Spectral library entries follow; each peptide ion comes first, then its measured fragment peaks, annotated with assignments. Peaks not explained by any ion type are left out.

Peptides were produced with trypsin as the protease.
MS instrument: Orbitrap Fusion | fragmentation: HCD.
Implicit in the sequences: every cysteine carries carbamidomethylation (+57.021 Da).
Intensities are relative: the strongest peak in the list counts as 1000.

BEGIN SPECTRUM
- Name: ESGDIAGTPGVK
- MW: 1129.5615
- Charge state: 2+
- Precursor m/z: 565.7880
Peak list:
129.102,369 <y1-18>
130.086,97 <y1-17>
147.113,188 <y1>
173.055,80 <int GD>
189.087,91 <a2>
199.071,175 <b2-18>
217.081,95 <b2>
246.181,94 <y2>
371.119,516 <b4-18>
389.130,102 <b4>
400.255,546 <y4>
484.203,146 <b5-18>
501.305,85 <y5>
558.324,647 <y6>
611.350,138 <y7-18>
629.362,1000 <y7>
742.445,127 <y8>
914.492,209 <y10>
END SPECTRUM
Confidence: firm

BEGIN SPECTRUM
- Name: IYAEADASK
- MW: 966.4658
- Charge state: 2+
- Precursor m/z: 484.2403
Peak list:
129.102,560 <y1-18>
130.087,171 <y1-17>
136.076,697 <imm. Y>
147.113,276 <y1>
159.076,62 <int AS>
201.087,70 <int AE>
234.145,103 <y2>
249.160,800 <a2>
277.154,175 <b2>
305.182,159 <y3>
387.151,69 <int AEAD>
420.210,88 <y4>
491.245,179 <y5>
620.288,181 <y6>
691.325,1000 <y7>
854.389,413 <y8>
END SPECTRUM
Confidence: firm

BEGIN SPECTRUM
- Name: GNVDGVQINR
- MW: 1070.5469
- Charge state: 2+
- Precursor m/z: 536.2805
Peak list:
155.045,237 <b2-17>
172.072,915 <b2>
175.119,156 <y1>
228.134,77 <int VQ>
243.145,83 <a3>
271.140,113 <b3>
289.161,226 <y2>
402.245,228 <y3>
530.304,669 <y4>
629.371,124 <y5>
686.393,837 <y6>
801.421,1000 <y7>
900.489,227 <y8>
END SPECTRUM
Confidence: firm

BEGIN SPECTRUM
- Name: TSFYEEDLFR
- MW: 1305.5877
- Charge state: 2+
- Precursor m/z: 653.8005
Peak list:
120.081,1000 <imm. F>
136.076,382 <imm. Y>
161.092,222 <a2>
175.119,182 <y1>
189.087,181 <b2>
207.112,89 <int SF-28>
235.108,63 <int SF>
283.144,272 <int FY-28>
293.113,55 <int YE>
311.139,63 <int FY>
318.145,350 <b3-18>
322.187,92 <y2>
336.154,59 <b3>
435.270,171 <y3>
550.300,137 <y4>
679.340,253 <y5>
808.383,751 <y6>
971.445,761 <y7>
1118.514,297 <y8>
END SPECTRUM
Confidence: firm

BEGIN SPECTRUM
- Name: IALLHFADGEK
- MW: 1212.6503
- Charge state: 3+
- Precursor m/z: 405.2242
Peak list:
120.081,1000 <imm. F>
129.102,620 <y1-18>
130.086,320 <y1-17>
147.113,410 <y1>
157.134,444 <a2>
185.128,267 <b2>
333.177,228 <y3>
402.188,439 <y7^2+>
435.272,79 <int ALLH>
448.203,226 <y4>
471.200,85 <int HFAD>
519.239,195 <y5>
666.309,304 <y6>
803.370,164 <y7>
END SPECTRUM
Confidence: good